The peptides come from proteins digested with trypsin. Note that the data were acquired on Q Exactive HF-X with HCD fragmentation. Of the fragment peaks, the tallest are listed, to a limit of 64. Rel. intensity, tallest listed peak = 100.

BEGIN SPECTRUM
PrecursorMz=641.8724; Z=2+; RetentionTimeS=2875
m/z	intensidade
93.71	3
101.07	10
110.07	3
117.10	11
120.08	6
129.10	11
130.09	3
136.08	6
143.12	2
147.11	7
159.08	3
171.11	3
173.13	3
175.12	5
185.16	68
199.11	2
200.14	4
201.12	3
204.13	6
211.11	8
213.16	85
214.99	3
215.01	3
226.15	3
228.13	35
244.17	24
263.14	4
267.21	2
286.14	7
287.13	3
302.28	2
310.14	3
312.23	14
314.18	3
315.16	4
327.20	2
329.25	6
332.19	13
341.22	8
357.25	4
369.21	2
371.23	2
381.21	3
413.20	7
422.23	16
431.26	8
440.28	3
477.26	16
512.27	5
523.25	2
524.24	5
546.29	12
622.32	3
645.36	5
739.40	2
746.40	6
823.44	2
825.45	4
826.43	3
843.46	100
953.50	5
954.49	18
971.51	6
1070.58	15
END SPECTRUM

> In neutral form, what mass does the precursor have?
It is 1281.730 Da, since (m/z − 1.00728) × 2 gives that value.

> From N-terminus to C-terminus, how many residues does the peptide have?
12 residues long.

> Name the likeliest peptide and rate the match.
VIVQPTVDVQGK 0.99

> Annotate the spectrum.
immonium Q: 101.07
y1-18: 129.10
y1-17: 130.09
y1: 147.11
PT-28 internal: 171.11
TV-28 internal: 173.13
a2: 185.16
PT internal: 199.11
VQ-28 internal: 200.14
TV internal: 201.12
y2: 204.13
b2: 213.16
VQ internal: 228.13
b3: 312.23
y3-18: 314.18
y3-17: 315.16
y3: 332.19
IVQ internal: 341.22
PTVD internal: 413.20
y8^2: 422.23
y4: 431.26
b4: 440.28
y9-18^2: 477.26
PTVDV internal: 512.27
y5: 546.29
y6: 645.36
y7: 746.40
y8-18: 825.45
y8-17: 826.43
y8: 843.46
y9-18: 953.50
y9-17: 954.49
y9: 971.51
y10: 1070.58

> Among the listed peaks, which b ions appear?
b2, b3 and b4.

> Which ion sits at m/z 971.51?
At m/z 971.51: y9, corresponding to the last 9 residues (QPTVDVQGK), charge 1+.